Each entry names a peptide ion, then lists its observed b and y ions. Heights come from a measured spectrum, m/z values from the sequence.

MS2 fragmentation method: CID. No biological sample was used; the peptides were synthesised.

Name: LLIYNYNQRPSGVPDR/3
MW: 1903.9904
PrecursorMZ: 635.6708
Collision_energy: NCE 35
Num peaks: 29
227.175 100 b2
290.146 1 y2
340.259 49 b3
364.190 10 y7^2
387.199 8 y3
442.241 63 y8^2
486.267 1 y4
503.323 23 b4
506.270 31 y9^2
543.289 4 y5
563.292 116 y10^2
589.819 56 b9^2
617.366 25 b5
630.321 5 y6
644.823 115 y11^2
701.845 378 y12^2
710.373 2 b12^2
727.373 61 y7
759.907 10 b13^2
780.429 8 b6
783.376 849 y13^2
839.918 999 y14^2
865.947 10 b15^2
894.472 4 b7
896.460 37 y15^2
1011.533 1 y9
1022.531 7 b8
1178.632 5 b9
1275.684 1 b10

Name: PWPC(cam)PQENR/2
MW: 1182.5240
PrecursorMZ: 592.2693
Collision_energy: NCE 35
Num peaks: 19
175.119 1 y1
284.139 327 b2
289.162 16 y2
322.162 1 y5^2
381.192 3 b3
402.177 5 y6^2
418.204 3 y3
450.703 337 y7^2
541.223 22 b4
543.743 64 y8^2
546.263 9 y4
638.276 3 b5
643.316 64 y5
766.334 2 b6
803.346 17 y6
895.377 12 b7
900.399 999 y7
1009.420 2 b8
1086.479 1 y8

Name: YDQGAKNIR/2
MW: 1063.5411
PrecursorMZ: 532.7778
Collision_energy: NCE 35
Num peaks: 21
175.119 53 y1
279.098 70 b2
288.203 63 y2
301.193 16 y5^2
329.703 15 y6^2
332.158 5 b6^2
389.180 19 b7^2
393.733 999 y7^2
402.246 205 y3
407.156 69 b3
451.246 349 y8^2
464.178 23 b4
530.341 11 y4
535.215 10 b5
601.378 113 y5
658.399 468 y6
663.310 19 b6
777.353 13 b7
786.458 106 y7
890.437 64 b8
901.485 15 y8

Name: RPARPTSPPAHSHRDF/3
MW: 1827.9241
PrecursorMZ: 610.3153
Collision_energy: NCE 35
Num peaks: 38
219.111 6 y3^2
241.153 46 b4^2
254.161 11 b2
281.113 89 y2
287.640 12 y4^2
325.198 23 b3
331.156 23 y5^2
340.204 22 b6^2
383.720 123 b7^2
399.686 47 y6^2
432.246 3 b8^2
435.204 15 y7^2
437.214 37 y3
481.299 41 b4
483.731 32 y8^2
516.291 43 b10^2
532.257 255 y9^2
574.273 102 y4
578.352 184 b5
584.820 261 b11^2
626.297 14 y11^2
628.336 64 b12^2
661.305 107 y5
674.823 21 y12^2
679.400 4 b6
696.866 108 b13^2
788.392 47 y14^2
798.364 67 y6
832.430 8 b15^2
836.919 999 y15^2
863.485 10 b8
869.401 28 y7
966.454 42 y8
1031.574 2 b10
1063.507 173 y9
1150.539 16 y10
1251.587 3 y11
1348.639 15 y12

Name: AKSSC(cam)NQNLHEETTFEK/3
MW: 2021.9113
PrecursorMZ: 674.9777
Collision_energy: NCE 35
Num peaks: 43
200.139 14 b2
212.116 3 y3^2
262.639 2 y4^2
276.155 9 y2
287.171 13 b3
313.163 4 y5^2
374.203 6 b4
388.671 7 b7^2
423.224 14 y3
442.206 5 y7^2
445.693 9 b8^2
502.235 21 b9^2
510.735 86 y8^2
524.271 20 y4
567.277 46 y9^2
570.764 63 b10^2
624.299 27 y10^2
625.319 46 y5
635.286 51 b11^2
648.277 74 b6
688.328 1 y11^2
699.807 31 b12^2
745.350 40 y12^2
750.331 21 b13^2
754.362 40 y6
776.336 15 b7
800.855 10 b14^2
825.365 65 y13^2
868.881 205 y14^2
874.389 47 b15^2
883.404 114 y7
890.378 31 b8
912.397 999 y15^2
938.910 124 b16^2
976.444 10 y16^2
1003.463 29 b9
1020.463 76 y8
1133.547 19 y9
1140.521 4 b10
1247.590 13 y10
1375.649 2 y11
1489.692 2 y12
1649.722 1 y13

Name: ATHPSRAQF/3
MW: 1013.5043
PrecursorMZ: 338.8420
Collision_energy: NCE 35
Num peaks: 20
155.579 4 b3^2
166.086 155 y1
173.092 16 b2
204.106 1 b4^2
247.622 19 b5^2
261.145 29 y4^2
294.145 6 y2
304.661 2 y5^2
310.151 78 b3
325.672 29 b6^2
353.188 231 y6^2
361.191 18 b7^2
365.182 2 y3
421.717 94 y7^2
425.220 999 b8^2
472.241 302 y8^2
494.236 1 b5
521.283 3 y4
608.315 2 y5
705.368 18 y6

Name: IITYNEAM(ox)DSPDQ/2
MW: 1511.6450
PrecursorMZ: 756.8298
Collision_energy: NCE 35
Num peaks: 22
227.175 22 b2
262.103 43 y2
328.223 56 b3
359.156 755 y3
446.188 211 y4
491.286 35 b4
561.215 175 y5
605.329 82 b5
708.250 390 y6
734.372 350 b6
779.288 426 y7
805.409 172 b7
908.330 124 y8
952.444 220 b8
1022.373 176 y9
1067.471 274 b9
1154.503 999 b10
1185.436 91 y10
1251.556 27 b11
1286.484 41 y11
1366.583 197 b12
1399.568 1 y12